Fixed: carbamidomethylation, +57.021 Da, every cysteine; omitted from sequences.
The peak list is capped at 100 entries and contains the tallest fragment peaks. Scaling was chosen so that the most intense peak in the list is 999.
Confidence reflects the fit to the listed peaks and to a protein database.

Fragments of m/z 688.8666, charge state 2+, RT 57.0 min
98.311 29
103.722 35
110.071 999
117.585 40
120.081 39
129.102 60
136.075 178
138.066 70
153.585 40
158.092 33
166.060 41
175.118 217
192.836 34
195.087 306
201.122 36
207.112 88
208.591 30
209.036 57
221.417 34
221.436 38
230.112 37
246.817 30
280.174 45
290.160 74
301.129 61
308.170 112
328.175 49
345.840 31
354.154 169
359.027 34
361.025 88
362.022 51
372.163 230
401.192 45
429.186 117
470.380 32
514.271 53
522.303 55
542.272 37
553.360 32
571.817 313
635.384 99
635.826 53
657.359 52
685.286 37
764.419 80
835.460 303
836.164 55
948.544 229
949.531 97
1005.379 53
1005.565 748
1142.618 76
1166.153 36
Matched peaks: 175.118 = y1 +R | 522.303 = y4 +YAI | 635.384 = y5 +L | 764.419 = y6 +E | 835.460 = y7 +A | 948.544 = y8 +I | 1005.565 = y9 +G | 1142.618 = y10 +H | 571.817 = y10(2+) | 372.163 = b3 +AYH | 429.186 = b4 +G | 542.272 = b5 +I | 158.092 = y1-17 | 354.154 = b3-18 | 207.112 = a2 | 401.192 = a4 | 514.271 = a5 | 195.087 = internal-HG | 301.129 = internal-YH | 308.170 = internal-HGI | 110.071 = imm H | 136.075 = imm Y
Sequence: AYHGIAELYAIR, 99%
Modifications: none
Calculated monoisotopic mass: 1375.7248 Da
Precursor error: -4.5 ppm
Matched intensity: 76%
Bonds covered: 8 of 11
Source protein: Uncharacterized protein (NITMOv2_4861, A0A0K2GK44)

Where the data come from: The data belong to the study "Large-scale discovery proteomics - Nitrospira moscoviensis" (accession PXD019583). The sample analysed here came from Nitrospira moscoviensis. Digestion was done with trypsin. The mass spectrometer was Q Exactive.